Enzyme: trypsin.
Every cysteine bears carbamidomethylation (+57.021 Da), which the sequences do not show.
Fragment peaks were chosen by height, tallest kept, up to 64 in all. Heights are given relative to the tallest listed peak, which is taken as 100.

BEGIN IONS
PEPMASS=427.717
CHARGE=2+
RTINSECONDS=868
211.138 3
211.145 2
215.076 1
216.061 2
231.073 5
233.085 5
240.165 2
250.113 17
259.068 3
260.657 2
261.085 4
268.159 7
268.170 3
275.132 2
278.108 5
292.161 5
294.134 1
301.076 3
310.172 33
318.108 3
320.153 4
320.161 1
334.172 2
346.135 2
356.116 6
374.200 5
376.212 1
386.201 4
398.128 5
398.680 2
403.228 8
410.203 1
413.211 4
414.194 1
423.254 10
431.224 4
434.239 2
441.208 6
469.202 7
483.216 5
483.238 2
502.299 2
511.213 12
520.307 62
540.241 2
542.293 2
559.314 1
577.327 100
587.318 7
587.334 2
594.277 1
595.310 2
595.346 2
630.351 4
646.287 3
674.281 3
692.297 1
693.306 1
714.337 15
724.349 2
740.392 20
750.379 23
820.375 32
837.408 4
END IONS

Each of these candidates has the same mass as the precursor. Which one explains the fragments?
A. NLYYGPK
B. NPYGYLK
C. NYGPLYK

NYGPLYK, option C.

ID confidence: 99%
Ions assigned:
m/z 577.327: y5
m/z 520.307: y4
m/z 310.172: y2
m/z 740.392: y6
m/z 250.113: a2
m/z 423.254: y3
m/z 292.161: y2-H2O
m/z 374.200: int PLY
m/z 278.108: b2
m/z 431.224: int YGPL
m/z 261.085: b2-NH3
m/z 318.108: b3-NH3
m/z 502.299: y4-H2O
m/z 260.657: y4(2+)